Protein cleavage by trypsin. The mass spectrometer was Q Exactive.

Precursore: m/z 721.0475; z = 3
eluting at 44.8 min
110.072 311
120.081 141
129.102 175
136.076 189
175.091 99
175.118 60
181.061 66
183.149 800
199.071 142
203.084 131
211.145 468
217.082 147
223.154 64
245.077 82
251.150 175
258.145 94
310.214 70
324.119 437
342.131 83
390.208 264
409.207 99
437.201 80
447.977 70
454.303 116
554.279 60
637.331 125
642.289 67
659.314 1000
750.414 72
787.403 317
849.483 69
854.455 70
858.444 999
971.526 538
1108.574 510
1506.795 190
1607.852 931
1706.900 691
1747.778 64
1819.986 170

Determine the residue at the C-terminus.
Arginine, i.e. R.

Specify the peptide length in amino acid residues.
20 residues in total.

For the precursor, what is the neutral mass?
The expression (m/z − 1.00728) × 3 evaluates to 2160.121 Da.

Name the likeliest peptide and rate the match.
EDPLVTGVELHIAKPGDNTR (99%)

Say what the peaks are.
y1 175.118 | y3 390.208 | y6 659.314 | y7 787.403 | y8 858.444 | y9 971.526 | y10 1108.574 | y14 1506.795 | y15 1607.852 | y16 1706.900 | y17 1819.986 | b2 245.077 | b3 342.131 | b5 554.279 | y6-NH3 642.289 | b3-H2O 324.119 | b4-H2O 437.201 | b6-H2O 637.331 | a2 217.082 | int. PL-CO 183.149 | int. PL 211.145 | int. LH-CO 223.154 | int. LH 251.150 | int. VTG 258.145 | int. PLV 310.214 | immonium H 110.072

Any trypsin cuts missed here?
Count: 0.

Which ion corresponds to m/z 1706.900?
The annotation at m/z 1706.900 is y16, which stands for the last 16 residues (VTGVELHIAKPGDNTR), charge 1+.

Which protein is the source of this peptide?
Glycine reductase complex proprotein GrdE2 (grdE-2, S6A1E5, Treponema pedis), residues 27 to 46.